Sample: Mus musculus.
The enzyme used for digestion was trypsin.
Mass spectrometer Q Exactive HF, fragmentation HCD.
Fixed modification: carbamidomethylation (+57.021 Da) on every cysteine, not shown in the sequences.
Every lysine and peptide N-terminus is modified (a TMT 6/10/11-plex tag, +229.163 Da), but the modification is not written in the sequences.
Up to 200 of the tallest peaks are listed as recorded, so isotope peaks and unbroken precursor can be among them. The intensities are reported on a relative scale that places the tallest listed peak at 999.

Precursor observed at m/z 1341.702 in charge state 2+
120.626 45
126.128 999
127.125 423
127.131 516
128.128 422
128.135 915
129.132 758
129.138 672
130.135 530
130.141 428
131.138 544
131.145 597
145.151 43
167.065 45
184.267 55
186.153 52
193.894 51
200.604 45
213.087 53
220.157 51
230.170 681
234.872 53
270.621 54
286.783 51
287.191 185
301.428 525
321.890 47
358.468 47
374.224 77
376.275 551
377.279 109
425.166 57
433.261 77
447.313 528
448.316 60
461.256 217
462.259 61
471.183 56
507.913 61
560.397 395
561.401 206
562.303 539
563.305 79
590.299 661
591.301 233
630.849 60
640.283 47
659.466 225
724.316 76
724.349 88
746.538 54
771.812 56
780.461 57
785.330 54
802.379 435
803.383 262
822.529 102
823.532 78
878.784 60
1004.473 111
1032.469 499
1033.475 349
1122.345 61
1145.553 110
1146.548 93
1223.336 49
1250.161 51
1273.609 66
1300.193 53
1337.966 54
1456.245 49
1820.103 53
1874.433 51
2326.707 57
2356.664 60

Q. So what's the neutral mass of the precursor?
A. The calculation (m/z − 1.00728) × 2 returns 2681.389 Da.

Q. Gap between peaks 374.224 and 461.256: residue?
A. Difference 87.032, in line with serine (S) (residue mass 87.032).

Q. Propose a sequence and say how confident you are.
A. GSSEPDTEIQSGGGTEVYVLAK
Certainty: very strong, 99%

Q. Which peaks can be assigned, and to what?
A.
126.128  reporter
127.125  reporter
127.131  reporter
128.128  reporter
128.135  reporter
129.132  reporter
129.138  reporter
130.135  reporter
130.141  reporter
131.138  reporter
131.145  reporter
213.087  internal-PD
230.170  tag ion
287.191  b1
374.224  b2
376.275  y1
377.279  y1 13C
433.261  a3
447.313  y2
448.316  y2 13C
461.256  b3
462.259  b3 13C
560.397  y3
561.401  y3 13C
562.303  a4
563.305  a4 13C
590.299  b4
591.301  b4 13C
659.466  y4
802.379  b6
803.383  b6 13C
822.529  y5
823.532  y5 13C
1004.473  a8
1032.469  b8
1033.475  b8 13C
1145.553  b9
1146.548  b9 13C
1273.609  b10